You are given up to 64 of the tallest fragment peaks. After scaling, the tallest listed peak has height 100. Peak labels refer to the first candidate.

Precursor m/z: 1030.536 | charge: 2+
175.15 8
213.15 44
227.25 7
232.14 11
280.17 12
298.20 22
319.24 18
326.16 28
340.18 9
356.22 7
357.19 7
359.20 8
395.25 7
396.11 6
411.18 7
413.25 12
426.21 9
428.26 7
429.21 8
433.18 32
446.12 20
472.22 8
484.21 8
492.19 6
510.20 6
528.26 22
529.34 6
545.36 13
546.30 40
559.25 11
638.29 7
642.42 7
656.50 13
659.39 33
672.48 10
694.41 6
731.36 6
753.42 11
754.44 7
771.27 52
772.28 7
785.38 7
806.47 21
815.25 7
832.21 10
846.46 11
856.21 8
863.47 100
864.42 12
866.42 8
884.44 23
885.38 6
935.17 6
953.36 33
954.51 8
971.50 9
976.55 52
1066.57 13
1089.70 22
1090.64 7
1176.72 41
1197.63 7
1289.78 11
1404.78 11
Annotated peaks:
- y1, 175.15
- y2, 232.14
- y3, 319.24
- y4, 433.18
- y5, 546.30
- y6, 659.39
- y7, 806.47
- y8, 863.47
- y9, 976.55
- y10, 1089.70
- y10++, 545.36
- y11, 1176.72
- y12, 1289.78
- y13, 1404.78
- b2, 213.15
- b3, 326.16
- b4, 413.25
- b5, 528.26
- b6, 656.50
- b7, 771.27
- b8, 884.44
- b9, 971.50
- b11, 1197.63
- y6-NH3, 642.42
- y8-NH3, 846.46
- b4-H2O, 395.25
- b5-H2O, 510.20
- b6-H2O, 638.29
- b7-H2O, 753.42
- b8-H2O, 866.42
- b10-H2O, 1066.57
- a3, 298.20
- y18++ or b9-H2O, 953.36
- b7 13C, 772.28
- y8 13C, 864.42
- b8 13C, 885.38
- y10 13C, 1090.64
Match: [Delta:H(2)C(2)]-EGISDQDLSLLGFILNSGR, probability 85%
PTMs: an acetaldehyde adduct on the N-terminus; Monoisotopic mass: 2059.0586 Da; Measured neutral mass: 2059.057 Da; Order not shown by the fragments: E1-G2

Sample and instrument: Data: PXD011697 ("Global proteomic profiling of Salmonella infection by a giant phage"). Sample conditions: organism: Salmonella enterica serovar Typhimurium; material: cells; medium: M9CA medium with glucose. Proteolytic enzyme: trypsin. Spectrometer: Orbitrap Fusion Lumos. Fragment masses are of low resolution, good to about 0.5 m/z.